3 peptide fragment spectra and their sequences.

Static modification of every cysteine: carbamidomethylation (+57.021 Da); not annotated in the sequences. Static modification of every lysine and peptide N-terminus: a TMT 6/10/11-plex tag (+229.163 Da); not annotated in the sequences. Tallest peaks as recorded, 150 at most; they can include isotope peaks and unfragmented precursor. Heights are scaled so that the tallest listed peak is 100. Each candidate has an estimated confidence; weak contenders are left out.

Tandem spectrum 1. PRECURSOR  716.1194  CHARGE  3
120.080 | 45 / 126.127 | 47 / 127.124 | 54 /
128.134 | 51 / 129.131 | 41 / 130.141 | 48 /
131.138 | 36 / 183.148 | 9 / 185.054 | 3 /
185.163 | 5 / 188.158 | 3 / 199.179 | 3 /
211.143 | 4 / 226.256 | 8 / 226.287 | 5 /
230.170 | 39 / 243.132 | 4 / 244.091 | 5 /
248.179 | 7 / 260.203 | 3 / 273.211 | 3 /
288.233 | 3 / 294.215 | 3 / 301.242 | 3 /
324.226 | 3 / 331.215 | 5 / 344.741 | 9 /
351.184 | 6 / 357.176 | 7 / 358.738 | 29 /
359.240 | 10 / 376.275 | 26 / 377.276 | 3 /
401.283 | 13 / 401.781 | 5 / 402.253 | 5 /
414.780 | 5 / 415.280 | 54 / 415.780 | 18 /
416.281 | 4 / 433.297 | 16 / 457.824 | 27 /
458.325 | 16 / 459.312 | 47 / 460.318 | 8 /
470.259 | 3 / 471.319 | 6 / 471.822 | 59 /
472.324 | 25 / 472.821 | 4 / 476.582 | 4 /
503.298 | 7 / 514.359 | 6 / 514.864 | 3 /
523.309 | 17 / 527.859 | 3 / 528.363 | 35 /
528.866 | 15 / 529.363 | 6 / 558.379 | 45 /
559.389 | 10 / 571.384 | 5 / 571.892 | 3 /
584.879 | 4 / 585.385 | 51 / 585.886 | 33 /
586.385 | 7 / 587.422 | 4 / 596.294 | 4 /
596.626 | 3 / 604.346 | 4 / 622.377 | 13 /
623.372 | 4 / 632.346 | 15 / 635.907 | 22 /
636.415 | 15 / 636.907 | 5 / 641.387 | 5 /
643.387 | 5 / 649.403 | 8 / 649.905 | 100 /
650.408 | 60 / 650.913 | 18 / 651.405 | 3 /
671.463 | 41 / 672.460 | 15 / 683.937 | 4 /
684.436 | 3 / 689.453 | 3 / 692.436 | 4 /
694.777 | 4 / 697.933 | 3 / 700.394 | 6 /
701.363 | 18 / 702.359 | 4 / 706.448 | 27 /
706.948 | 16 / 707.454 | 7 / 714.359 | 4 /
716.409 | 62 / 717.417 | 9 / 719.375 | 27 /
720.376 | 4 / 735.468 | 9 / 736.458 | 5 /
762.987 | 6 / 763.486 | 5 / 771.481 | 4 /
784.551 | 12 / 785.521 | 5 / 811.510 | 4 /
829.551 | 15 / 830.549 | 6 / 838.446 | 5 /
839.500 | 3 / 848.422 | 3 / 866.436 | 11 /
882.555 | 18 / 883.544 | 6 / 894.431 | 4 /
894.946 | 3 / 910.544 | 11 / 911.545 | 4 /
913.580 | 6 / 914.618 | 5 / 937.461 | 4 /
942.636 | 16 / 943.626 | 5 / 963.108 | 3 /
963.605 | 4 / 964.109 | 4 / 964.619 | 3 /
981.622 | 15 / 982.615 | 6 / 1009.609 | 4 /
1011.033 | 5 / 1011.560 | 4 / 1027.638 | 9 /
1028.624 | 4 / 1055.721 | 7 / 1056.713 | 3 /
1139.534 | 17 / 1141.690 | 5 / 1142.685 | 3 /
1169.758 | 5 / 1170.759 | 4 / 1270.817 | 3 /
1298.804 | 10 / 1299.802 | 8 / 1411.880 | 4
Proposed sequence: KELIINEILVM(ox)K (high, 99%)
Precursor error: -2.4 ppm
Source protein: Serine/threonine-protein kinase PAK 2 (PAK2, Q13177)
Assignments: 376.275 [y1], 523.309 [y2], 622.377 [y3], 735.468 [y4], 587.422 [b1], 294.215 [b1²⁺], 358.738 [b2²⁺], 829.551 [b3], 415.280 [b3²⁺], 942.636 [b4], 471.822 [b4²⁺], 1055.721 [b5], 528.363 [b5²⁺], 1169.758 [b6], 585.385 [b6²⁺], 1298.804 [b7], 649.905 [b7²⁺], 1411.880 [b8], 706.448 [b8²⁺], 762.987 [b9²⁺], 459.312 [y2-CH4SO], 558.379 [y3-CH4SO], 671.463 [y4-CH4SO], 784.551 [y5-CH4SO], 1027.638 [y7-CH4SO], 641.387 [b7-NH3²⁺], 697.933 [b8-NH3²⁺], 1270.817 [a7], 243.132 [int. EL], 244.091 [int. NE], 357.176 [int. INE], 470.259 [int. IINE], 230.170 [cleaved tag], 126.127 [reporter], 127.124 [reporter], 128.134 [reporter], 129.131 [reporter], 130.141 [reporter], 131.138 [reporter], 359.240 [b2²⁺ 13C], 377.276 [y1 13C], 415.780 [b3²⁺ 13C], 416.281 [b3²⁺ 13C2], 460.318 [y2-CH4SO 13C], 472.324 [b4²⁺ 13C], 472.821 [b4²⁺ 13C2], 528.866 [b5²⁺ 13C], 529.363 [b5²⁺ 13C2], 585.886 [b6²⁺ 13C], 586.385 [b6²⁺ 13C2], 650.408 [b7²⁺ 13C], 650.913 [b7²⁺ 13C2], 706.948 [b8²⁺ 13C], 707.454 [b8²⁺ 13C2], 763.486 [b9²⁺ 13C], 830.549 [b3 13C], 1170.759 [b6 13C], 1299.802 [b7 13C]

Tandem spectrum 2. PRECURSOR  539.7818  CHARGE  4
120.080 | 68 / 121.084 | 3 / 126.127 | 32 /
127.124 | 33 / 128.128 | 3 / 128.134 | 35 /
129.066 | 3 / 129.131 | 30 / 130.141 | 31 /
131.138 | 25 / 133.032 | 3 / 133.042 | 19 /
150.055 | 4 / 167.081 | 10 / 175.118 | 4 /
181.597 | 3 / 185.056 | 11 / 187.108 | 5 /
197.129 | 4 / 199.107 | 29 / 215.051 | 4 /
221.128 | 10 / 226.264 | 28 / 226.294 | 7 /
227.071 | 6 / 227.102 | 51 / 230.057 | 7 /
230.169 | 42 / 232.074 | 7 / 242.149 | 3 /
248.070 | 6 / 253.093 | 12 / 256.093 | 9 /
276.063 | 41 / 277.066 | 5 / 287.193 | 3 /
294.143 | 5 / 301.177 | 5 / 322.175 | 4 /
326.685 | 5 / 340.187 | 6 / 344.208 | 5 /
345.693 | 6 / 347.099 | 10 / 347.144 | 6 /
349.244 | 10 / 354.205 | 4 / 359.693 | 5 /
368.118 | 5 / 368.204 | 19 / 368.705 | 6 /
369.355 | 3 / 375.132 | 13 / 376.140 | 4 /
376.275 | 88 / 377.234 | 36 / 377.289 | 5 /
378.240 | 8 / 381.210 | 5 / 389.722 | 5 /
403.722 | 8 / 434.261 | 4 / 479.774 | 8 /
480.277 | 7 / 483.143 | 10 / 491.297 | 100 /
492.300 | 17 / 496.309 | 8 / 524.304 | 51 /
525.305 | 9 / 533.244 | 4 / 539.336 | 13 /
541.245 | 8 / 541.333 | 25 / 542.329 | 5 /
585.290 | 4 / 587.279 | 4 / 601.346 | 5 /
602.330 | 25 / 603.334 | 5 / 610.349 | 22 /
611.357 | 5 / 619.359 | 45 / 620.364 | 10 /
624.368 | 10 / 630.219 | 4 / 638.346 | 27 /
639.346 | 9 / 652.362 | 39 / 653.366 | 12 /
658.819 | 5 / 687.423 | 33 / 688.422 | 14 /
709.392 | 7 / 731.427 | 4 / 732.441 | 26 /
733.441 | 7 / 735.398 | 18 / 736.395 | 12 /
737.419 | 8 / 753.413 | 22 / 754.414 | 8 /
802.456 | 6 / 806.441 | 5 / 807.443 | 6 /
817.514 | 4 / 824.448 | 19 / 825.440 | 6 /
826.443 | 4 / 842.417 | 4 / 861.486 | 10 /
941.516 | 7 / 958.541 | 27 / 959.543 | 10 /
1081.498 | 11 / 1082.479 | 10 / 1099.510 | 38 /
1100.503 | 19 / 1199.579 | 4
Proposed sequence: FFQTACDVPELQDK (high, 99%)
Precursor error: -2.1 ppm
Source protein: Ras GTPase-activating-like protein IQGAP1 (IQGAP1, P46940)
Assignments: 376.275 [y1], 491.297 [y2], 619.359 [y3], 732.441 [y4], 861.486 [y5], 958.541 [y6], 479.774 [y6²⁺], 377.234 [b1], 524.304 [b2], 652.362 [b3], 753.413 [b4], 824.448 [b5], 1099.510 [b7], 601.346 [y3-H2O], 602.330 [y3-NH3], 301.177 [y3-H2O²⁺], 941.516 [y6-NH3], 735.398 [b4-H2O], 806.441 [b5-H2O], 1081.498 [b7-H2O], 1082.479 [b7-NH3], 349.244 [a1], 496.309 [a2], 624.368 [a3], 197.129 [int. VP], 199.107 [int. PE-CO], 227.102 [int. PE], 232.074 [int. AC], 242.149 [int. LQ], 248.070 [int. CD-CO], 276.063 [int. CD], 322.175 [int. PEL-H2O], 340.187 [int. PEL], 347.099 [int. ACD], 375.132 [int. CDV], 120.080 [imm F], 133.042 [imm C(cam)], 230.169 [cleaved tag], 126.127 [reporter], 127.124 [reporter], 128.128 [reporter], 128.134 [reporter], 129.131 [reporter], 130.141 [reporter], 131.138 [reporter], 121.084 [imm F 13C], 277.066 [int. CD 13C], 378.240 [b1 13C], 480.277 [y6²⁺ 13C], 492.300 [y2 13C], 525.305 [b2 13C], 603.334 [y3-NH3 13C], 620.364 [y3 13C], 653.366 [b3 13C], 733.441 [y4 13C], 736.395 [b4-H2O 13C], 754.414 [b4 13C], 959.543 [y6 13C]

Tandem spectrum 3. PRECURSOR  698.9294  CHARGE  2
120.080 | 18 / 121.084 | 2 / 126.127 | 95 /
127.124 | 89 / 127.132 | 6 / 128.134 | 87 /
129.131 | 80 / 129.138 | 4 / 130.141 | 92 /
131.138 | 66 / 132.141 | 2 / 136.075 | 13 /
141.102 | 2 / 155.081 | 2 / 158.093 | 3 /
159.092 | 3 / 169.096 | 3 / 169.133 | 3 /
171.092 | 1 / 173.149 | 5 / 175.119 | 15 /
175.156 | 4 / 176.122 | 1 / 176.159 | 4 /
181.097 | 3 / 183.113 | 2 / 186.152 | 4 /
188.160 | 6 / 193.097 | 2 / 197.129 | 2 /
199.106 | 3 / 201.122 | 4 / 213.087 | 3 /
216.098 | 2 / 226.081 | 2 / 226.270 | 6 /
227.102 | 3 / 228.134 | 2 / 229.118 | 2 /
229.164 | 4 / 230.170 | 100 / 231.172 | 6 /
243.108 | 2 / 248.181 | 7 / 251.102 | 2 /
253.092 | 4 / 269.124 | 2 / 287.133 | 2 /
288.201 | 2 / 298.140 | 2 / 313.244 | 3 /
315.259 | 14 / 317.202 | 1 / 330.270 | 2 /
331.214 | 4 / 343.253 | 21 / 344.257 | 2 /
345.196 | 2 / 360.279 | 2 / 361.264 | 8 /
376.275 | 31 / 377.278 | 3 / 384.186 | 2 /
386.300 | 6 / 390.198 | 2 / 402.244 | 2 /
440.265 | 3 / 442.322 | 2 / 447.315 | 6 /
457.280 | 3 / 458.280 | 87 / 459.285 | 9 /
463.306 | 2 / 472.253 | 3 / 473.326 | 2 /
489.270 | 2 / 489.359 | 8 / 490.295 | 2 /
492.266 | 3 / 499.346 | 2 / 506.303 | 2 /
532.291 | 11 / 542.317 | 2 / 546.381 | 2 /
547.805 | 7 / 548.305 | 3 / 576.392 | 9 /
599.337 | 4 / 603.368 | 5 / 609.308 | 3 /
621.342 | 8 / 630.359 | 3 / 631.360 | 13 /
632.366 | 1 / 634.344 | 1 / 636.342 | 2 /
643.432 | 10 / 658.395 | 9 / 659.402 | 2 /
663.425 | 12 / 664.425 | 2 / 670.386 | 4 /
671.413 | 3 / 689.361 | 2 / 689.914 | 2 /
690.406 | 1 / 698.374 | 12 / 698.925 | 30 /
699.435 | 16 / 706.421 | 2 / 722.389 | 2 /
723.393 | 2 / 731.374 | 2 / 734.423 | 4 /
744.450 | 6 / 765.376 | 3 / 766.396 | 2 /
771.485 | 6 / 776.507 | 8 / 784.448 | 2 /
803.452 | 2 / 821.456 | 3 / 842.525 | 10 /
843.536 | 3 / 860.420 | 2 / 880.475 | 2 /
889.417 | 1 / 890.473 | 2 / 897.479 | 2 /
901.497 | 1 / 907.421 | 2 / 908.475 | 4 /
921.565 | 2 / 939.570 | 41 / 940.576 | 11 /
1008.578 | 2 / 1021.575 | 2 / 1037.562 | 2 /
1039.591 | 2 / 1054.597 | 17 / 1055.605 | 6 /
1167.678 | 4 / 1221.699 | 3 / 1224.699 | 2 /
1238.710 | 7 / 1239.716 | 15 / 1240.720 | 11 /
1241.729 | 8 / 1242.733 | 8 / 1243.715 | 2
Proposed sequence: LDYLSSLK (fairly high, 90%)
Precursor error: +4.5 ppm
Source protein: Amino acid transporter heavy chain SLC3A2 (SLC3A2, P08195)
Assignments: 376.275 [y1], 489.359 [y2], 576.392 [y3], 663.425 [y4], 776.507 [y5], 939.570 [y6], 1054.597 [y7], 343.253 [b1], 458.280 [b2], 621.342 [b3], 734.423 [b4], 821.456 [b5], 1021.575 [b7], 921.565 [y6-H2O], 1037.562 [y7-NH3], 803.452 [b5-H2O], 890.473 [b6-H2O], 315.259 [a1], 689.914 [prec-H2O²⁺], 690.406 [prec-NH3²⁺], 698.925 [prec²⁺], 136.075 [imm Y], 230.170 [cleaved tag], 126.127 [reporter], 127.124 [reporter], 127.132 [reporter], 128.134 [reporter], 129.131 [reporter], 129.138 [reporter], 130.141 [reporter], 131.138 [reporter], 132.141 [reporter 13C], 231.172 [cleaved tag 13C], 344.257 [b1 13C], 377.278 [y1 13C], 459.285 [b2 13C], 664.425 [y4 13C], 940.576 [y6 13C], 1055.605 [y7 13C]

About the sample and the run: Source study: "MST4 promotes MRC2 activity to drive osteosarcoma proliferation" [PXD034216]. Derived from Homo sapiens. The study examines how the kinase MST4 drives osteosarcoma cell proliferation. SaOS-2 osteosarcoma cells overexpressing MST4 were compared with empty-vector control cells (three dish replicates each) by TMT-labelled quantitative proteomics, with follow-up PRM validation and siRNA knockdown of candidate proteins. The protein sample was treated with trypsin for digestion. The mass spectrometer used was Orbitrap Fusion, with HCD as the fragmentation method.